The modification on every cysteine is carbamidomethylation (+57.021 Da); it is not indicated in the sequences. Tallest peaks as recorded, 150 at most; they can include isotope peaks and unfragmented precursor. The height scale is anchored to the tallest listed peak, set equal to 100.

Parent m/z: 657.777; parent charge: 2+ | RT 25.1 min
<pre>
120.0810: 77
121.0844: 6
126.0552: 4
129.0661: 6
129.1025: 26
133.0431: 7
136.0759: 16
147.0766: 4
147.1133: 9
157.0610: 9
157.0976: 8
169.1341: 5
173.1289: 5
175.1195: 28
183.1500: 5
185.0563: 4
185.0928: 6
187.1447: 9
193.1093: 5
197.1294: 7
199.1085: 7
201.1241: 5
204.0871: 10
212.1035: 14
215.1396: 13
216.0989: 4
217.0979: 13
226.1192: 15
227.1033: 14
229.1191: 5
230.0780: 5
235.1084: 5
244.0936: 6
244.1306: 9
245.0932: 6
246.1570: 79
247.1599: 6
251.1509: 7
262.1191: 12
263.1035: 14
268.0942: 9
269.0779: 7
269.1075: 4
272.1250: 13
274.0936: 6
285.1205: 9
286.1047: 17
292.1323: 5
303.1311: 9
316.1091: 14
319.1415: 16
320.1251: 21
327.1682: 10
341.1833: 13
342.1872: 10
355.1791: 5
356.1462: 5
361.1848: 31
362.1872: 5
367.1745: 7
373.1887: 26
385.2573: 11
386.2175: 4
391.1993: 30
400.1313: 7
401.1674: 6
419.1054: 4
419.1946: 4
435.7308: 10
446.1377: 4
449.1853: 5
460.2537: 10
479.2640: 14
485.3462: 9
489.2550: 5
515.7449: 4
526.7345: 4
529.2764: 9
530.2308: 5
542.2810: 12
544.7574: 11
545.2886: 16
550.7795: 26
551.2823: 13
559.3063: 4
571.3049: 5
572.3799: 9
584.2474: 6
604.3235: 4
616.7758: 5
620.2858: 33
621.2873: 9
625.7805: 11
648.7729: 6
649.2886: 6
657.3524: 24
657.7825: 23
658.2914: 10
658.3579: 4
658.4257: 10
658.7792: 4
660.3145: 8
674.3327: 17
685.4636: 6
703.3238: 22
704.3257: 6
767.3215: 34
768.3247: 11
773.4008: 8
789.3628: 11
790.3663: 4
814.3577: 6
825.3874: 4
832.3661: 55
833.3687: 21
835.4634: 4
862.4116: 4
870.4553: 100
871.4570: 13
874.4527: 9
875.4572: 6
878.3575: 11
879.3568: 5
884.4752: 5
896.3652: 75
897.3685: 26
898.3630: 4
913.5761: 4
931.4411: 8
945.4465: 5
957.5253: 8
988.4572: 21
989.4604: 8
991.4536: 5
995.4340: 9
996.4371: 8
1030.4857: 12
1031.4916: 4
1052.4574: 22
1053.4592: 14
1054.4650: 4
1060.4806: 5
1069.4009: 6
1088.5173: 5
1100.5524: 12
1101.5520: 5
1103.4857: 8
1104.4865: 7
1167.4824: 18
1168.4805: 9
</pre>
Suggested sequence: FN[Deamidated]GVEM[Oxidation]CVDAR, 99%
Calculated monoisotopic mass: 1313.5380 Da; Matched intensity: 47%; Backbone bonds with an ion: 10 of 10; Species: Homo sapiens
Peak assignments: y1+ = 175.1195, y2+ = 246.1570, y3+ = 361.1848, y4+ = 460.2537, y5+ = 620.2858, y6+ = 767.3215, y7+ = 896.3652, y8+ = 995.4340, y9+ = 1052.4574, y9++ = 526.7345, y10+ = 1167.4824, y10++ = 584.2474, b2+ = 263.1035, b3+ = 320.1251, b4+ = 419.1946, b9+ = 1069.4009, y6-CH4SO+ = 703.3238, y7-CH4SO+ = 832.3661, y7-H2O+ = 878.3575, y8-CH4SO+ = 931.4411, y9-CH4SO+ = 988.4572, y10-CH4SO+ = 1103.4857, b2-H2O+ = 245.0932, b5-H2O+ = 530.2308, a2+ = 235.1084, a3+ = 292.1323, a4+ = 391.1993, p-CH4SO++ = 625.7805, p-H2O++ = 648.7729, p++ = 657.7825, int. N[Deamidated]GV = 272.1250, int. N[Deamidated]GVE = 401.1674, F immonium = 120.0810, C(cam) immonium = 133.0431, F immonium 13C = 121.0844, y2+ 13C = 247.1599, y3+ 13C = 362.1872, y5+ 13C = 621.2873, y6-CH4SO+ 13C = 704.3257, y6+ 13C = 768.3247, y7-CH4SO+ 13C = 833.3687, y7-H2O+ 13C = 879.3568, y7+ 13C = 897.3685, y9-CH4SO+ 13C = 989.4604, y8+ 13C = 996.4371, y9+ 13C = 1053.4592, y9+ 13C2 = 1054.4650, y10-CH4SO+ 13C = 1104.4865, y10+ 13C = 1168.4805

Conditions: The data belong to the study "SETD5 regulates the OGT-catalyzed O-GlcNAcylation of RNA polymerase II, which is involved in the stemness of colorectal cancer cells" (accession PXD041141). Sample origin: Homo sapiens. Conditions of this sample: strain: HEK293T; material: cells, anti-FLAG immunoprecipitate (SETD5 gel band); genotype: Flag-SETD5 and OGT overexpression; treatment: Thiamet-G (OGA inhibitor); extract: anti-FLAG immunoprecipitation, in-gel tryptic digest. Digestion of the proteins employed trypsin. How were the spectra acquired? On Orbitrap Fusion Lumos, using HCD.